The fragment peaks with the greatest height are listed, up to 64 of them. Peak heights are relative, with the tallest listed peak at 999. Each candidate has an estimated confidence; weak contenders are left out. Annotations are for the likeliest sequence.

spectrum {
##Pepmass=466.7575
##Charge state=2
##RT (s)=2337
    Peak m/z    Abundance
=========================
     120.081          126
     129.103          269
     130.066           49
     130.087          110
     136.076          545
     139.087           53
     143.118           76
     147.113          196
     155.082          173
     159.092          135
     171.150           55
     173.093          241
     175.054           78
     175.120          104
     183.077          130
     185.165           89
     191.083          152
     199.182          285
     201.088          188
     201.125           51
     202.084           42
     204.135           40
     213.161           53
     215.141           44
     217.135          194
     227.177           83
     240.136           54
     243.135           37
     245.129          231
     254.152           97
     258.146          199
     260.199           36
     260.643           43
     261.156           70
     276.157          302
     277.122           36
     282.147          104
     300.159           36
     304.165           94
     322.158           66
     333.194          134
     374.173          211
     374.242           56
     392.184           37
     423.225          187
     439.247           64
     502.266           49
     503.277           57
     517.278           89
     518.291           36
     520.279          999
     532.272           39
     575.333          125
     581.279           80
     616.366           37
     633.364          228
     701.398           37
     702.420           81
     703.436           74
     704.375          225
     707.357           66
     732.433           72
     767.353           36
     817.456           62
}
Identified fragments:
120.081 → F immonium
129.103 → y1-H2O
130.087 → y1-NH3
147.113 → y1
173.093 → a2
183.077 → b2-H2O
201.088 → b2
258.146 → y2-H2O
260.643 → y4 2+
276.157 → y2
282.147 → b3-H2O
300.159 → b3
374.173 → int. PFE
423.225 → y3
502.266 → y4-H2O
520.279 → y4
633.364 → y5
732.433 → y6
ID: EAVLPFEK, almost certain
PTMs: none; Precursor mass error: -1.1 ppm; Explained intensity: 46%; Backbone bonds with an ion: 6 of 7; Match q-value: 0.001; Precursor neutral mass: 931.500 Da

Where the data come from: The proteins had been digested by trypsin. Fragmented using HCD.